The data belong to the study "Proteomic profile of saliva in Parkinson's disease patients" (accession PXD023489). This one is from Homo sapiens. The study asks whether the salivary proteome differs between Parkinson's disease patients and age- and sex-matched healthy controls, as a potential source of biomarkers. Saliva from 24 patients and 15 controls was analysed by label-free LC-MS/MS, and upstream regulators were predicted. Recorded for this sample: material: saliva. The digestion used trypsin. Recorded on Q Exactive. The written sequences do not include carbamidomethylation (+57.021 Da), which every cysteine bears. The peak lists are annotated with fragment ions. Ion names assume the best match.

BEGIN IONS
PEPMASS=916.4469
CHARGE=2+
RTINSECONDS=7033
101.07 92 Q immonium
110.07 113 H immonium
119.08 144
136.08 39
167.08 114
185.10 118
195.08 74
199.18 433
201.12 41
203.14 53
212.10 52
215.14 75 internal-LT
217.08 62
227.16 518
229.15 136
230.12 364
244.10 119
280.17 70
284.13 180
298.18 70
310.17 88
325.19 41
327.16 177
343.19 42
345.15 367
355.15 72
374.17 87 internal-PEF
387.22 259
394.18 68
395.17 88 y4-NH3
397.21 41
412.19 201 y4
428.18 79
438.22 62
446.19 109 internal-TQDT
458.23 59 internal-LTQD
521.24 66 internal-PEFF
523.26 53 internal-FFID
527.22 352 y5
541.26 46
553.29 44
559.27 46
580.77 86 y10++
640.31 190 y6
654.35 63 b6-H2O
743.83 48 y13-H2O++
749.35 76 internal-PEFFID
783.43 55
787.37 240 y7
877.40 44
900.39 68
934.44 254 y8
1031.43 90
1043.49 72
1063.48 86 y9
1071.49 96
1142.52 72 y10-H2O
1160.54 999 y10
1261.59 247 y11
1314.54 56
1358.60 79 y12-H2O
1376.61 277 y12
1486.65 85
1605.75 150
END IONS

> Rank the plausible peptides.
ILTQDTPEFFIDQGHA
How sure: confident, 99%

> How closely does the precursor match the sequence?
Expected m/z 916.4467; deviation +0.2 ppm.

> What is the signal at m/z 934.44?
m/z 934.44 is due to y8, that is, the last 8 residues (FFIDQGHA), charge 1+.

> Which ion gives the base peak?
m/z 1160.54 is assigned as y10, that is, the last 10 residues (PEFFIDQGHA), charge 1+.